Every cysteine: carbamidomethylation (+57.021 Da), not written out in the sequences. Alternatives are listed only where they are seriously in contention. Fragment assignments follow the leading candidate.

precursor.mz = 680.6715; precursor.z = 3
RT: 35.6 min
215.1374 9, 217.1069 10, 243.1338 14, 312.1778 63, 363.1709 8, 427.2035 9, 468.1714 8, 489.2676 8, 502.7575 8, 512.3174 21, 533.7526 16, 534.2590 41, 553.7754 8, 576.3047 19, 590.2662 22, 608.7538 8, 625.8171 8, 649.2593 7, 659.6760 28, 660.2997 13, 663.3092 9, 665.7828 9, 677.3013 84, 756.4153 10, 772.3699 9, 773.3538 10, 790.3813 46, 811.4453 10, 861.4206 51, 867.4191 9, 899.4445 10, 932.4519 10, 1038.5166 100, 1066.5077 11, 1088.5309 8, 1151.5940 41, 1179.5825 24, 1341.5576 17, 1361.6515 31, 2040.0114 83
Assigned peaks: 1038.5166 is a8, 677.3013 is y5, 2040.0114 is precursor, 312.1778 is y2, 861.4206 is y7, 790.3813 is y6, 1151.5940 is a9, 1179.5825 is b9, 590.2662 is y4, 512.3174 is b4, 533.7526 is b8²⁺, 243.1338 is b2, 1066.5077 is b8, 756.4153 is b6, 773.3538 is y6-NH3, 899.4445 is y14²⁺, 772.3699 is y6-H2O, 215.1374 is a2, 427.2035 is y3, 625.8171 is b10²⁺
Call: IEIRPM[+15.9949]M[+15.9949]YLALSYDHR - firm
Theoretical neutral mass: 2038.9969 Da; Mass error: -2.0 ppm; Species: Caulobacter vibrioides; Observed mass: 2038.993 Da

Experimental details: The material is from Caulobacter vibrioides NA1000. Conditions of this sample: strain: NA1000; material: whole cells. Proteolysis: trypsin. Measurements were performed with timsTOF Pro as the instrument.